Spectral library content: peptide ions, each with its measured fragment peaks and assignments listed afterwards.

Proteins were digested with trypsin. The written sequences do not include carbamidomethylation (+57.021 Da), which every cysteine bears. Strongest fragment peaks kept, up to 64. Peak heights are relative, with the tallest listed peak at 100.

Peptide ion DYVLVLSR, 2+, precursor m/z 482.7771
70.066	33	?
70.256	3	?
72.081	33	immonium V
78.674	3	?
83.669	3	?
84.045	10	?
84.081	18	?
84.828	3	?
86.097	77	immonium L/I
88.041	4	a1
100.545	3	?
102.926	4	?
110.071	17	?
120.081	31	?
129.103	8	?
131.485	4	?
131.496	3	?
135.548	3	?
136.061	23	?
136.076	25	immonium Y
157.134	4	?
159.077	25	?
175.119	24	y1
185.165	16	internal VL-CO
200.688	4	?
201.686	3	?
213.160	4	internal VL
217.107	6	?
228.630	3	?
245.124	6	y2-NH3
251.103	100	a2
262.151	3	y2
264.474	4	?
279.098	50	b2
311.733	3	?
375.238	9	y3
474.306	25	y4
587.386	24	y5
884.717	4	?
Conf.: 0.99

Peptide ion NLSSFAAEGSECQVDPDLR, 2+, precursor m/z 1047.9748
147.113	1	?
150.065	1	?
155.178	1	?
171.076	1	?
175.106	1	?
175.119	15	y1
186.088	1	?
197.090	1	?
200.139	23	a2
211.108	3	b2-NH3
213.085	1	?
228.135	17	b2
234.124	1	?
241.082	1	?
268.164	1	?
275.832	1	?
280.130	1	?
288.203	94	y2
304.127	5	internal SSF-H2O
312.049	10	?
314.118	2	?
315.168	2	b3
322.138	3	internal SSF
330.062	17	?
366.179	2	?
383.188	3	?
410.026	2	?
428.036	12	?
455.755	2	?
483.256	2	y4-NH3
500.283	100	y4
508.002	11	?
615.307	8	y5
616.493	2	?
620.306	3	b6
624.683	3	?
647.270	2	?
783.384	2	?
833.919	4	?
834.411	3	?
892.414	2	?
1114.988	2	?
1275.550	16	y11
1276.572	7	?
1404.612	18	y12
1475.646	15	y13
1546.668	7	y14
Conf.: 0.99

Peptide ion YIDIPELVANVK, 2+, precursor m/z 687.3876
200.139	2	?
201.124	16	?
213.159	4	?
215.138	2	?
217.083	3	?
218.095	9	?
225.042	5	?
225.344	2	?
226.118	2	?
227.102	3	?
235.144	3	?
240.974	2	?
242.148	3	?
243.134	5	?
244.092	5	?
244.131	2	?
246.090	9	?
249.160	58	a2
251.144	4	?
261.126	4	?
276.167	4	?
277.155	18	b2
300.155	3	?
312.051	11	?
330.060	34	?
338.182	3	?
340.186	9	internal IPE
348.069	8	?
356.071	5	?
357.068	6	?
359.028	36	?
359.177	8	?
360.224	5	y3
361.025	40	?
364.137	3	?
392.182	82	b3
410.026	18	?
428.037	34	?
430.088	8	?
431.261	9	y4
435.259	6	y8^2
476.262	6	?
477.266	8	?
501.280	33	?
508.003	19	?
531.958	5	?
624.333	6	internal PELVAN
632.318	4	?
643.413	4	y6
723.396	7	?
728.377	4	?
729.369	24	?
734.310	3	?
759.393	4	?
777.399	4	?
786.398	65	?
801.341	4	?
869.514	100	y8
882.411	5	?
901.428	7	?
991.467	4	?
1097.619	15	y10
2217.899	4	?
Conf.: 0.99